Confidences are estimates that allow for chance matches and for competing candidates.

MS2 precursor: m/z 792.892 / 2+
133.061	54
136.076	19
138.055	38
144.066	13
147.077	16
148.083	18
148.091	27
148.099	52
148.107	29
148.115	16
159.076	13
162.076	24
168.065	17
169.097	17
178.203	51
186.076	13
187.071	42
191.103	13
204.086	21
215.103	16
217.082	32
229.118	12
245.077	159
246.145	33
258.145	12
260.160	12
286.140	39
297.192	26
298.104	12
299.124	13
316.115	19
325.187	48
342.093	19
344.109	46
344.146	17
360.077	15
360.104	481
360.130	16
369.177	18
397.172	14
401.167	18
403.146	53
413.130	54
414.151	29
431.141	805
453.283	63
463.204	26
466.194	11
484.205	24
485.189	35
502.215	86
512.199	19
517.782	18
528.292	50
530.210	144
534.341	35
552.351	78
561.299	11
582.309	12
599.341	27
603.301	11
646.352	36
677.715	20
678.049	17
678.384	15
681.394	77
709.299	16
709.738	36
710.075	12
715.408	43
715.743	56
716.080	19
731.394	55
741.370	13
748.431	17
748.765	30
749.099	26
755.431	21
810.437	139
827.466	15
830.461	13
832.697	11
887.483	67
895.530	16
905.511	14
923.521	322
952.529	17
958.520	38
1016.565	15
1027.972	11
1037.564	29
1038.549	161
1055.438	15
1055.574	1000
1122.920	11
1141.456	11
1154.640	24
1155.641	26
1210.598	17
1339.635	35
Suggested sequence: DEDAVPAGVKVEEIN - 50% / DEDAVPAGVKVEELN - 50%
Fragment assignments (top candidate):
m/z 1055.57: y10
m/z 431.14: b4
m/z 360.10: b3
m/z 1038.55: y10-17
m/z 245.08: b2
m/z 530.21: b5
m/z 502.22: a5
m/z 552.35: int(PAGVKV)
m/z 887.48: y8
m/z 453.28: int(PAGVK)
m/z 731.39: y6
m/z 133.06: y1
m/z 413.13: b4-18
m/z 403.15: a4
m/z 528.29: y10^2
m/z 325.19: int(VPAG)
m/z 187.07: int(DA)
m/z 286.14: int(DAV)
m/z 958.52: y9
m/z 1339.64: b13
m/z 246.15: y2
m/z 217.08: a2
m/z 1037.56: y10-18
m/z 1155.64: y11 iso1
m/z 1154.64: y11
m/z 316.12: int(EDA)
m/z 342.09: b3-18
m/z 512.20: b5-18
m/z 1210.60: b12
m/z 169.10: int(PA)
m/z 830.46: y7
m/z 159.08: int(DA-28)
m/z 229.12: y2-17
m/z 298.10: int(EDA-18)
m/z 603.30: y5

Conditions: Sample source (organism): Physcomitrium patens. The sample: material: gametophore; extract: endogenous peptides. There was no protease digestion in this experiment. For these measurements the instrument was Q Exactive HF and fragmentation was done by HCD.